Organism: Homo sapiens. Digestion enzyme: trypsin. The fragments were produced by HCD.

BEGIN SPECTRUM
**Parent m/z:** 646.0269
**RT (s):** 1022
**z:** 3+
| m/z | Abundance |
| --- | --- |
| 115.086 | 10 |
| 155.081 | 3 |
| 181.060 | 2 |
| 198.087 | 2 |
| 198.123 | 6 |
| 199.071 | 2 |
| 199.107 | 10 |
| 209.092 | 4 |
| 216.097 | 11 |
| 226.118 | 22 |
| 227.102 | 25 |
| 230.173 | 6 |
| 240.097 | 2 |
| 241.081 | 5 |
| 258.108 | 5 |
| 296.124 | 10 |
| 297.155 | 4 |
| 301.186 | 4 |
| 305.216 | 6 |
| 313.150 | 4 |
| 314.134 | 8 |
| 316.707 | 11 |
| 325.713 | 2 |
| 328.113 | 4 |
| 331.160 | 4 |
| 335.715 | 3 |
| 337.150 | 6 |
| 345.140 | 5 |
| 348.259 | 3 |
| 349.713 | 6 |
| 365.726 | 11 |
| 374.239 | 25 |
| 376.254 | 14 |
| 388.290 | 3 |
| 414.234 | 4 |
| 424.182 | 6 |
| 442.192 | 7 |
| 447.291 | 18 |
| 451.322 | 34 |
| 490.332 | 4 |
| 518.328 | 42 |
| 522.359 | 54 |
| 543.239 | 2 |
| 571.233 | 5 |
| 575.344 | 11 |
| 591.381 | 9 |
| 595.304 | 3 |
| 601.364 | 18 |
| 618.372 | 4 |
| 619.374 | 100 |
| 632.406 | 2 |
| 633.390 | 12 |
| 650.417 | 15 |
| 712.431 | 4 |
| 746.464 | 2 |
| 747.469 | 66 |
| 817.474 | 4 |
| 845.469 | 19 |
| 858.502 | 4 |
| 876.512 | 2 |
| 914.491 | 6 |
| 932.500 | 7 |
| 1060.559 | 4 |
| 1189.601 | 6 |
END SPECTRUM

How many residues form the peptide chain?
The peptide is 13 residues long.

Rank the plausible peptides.
(tmtpro)-AAATPESQEPQAK(tmtpro) [99%]

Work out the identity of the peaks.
{"SQ-H2O internal": 198.087, "PQ-CO internal": 198.123, "TP internal": 199.107, "PE-H2O internal": 209.092, "SQ internal": 216.097, "PQ internal": 226.118, "PE internal": 227.102, "QE-H2O internal": 240.097, "QE internal": 258.108, "PES-H2O internal": 296.124, "PQA internal": 297.155, "whole tag": 305.216, "PES internal": 314.134, "y3(2+)": 325.713, "ESQ internal": 345.140, "a1": 348.259, "y4-NH3(2+)": 365.726, "y4(2+)": 374.239, "b1": 376.254, "PESQ internal": 442.192, "b2": 447.291, "y1": 451.322, "a3": 490.332, "b3": 518.328, "y2": 522.359, "PESQE internal": 571.233, "a4": 591.381, "b4-H2O": 601.364, "b4": 619.374, "y3-H2O": 632.406, "y3-NH3": 633.390, "y3": 650.417, "y4": 747.469, "a6": 817.474, "b6": 845.469, "y5-H2O": 858.502, "y5": 876.512, "b7-H2O": 914.491, "b7": 932.500, "b8": 1060.559, "b9": 1189.601}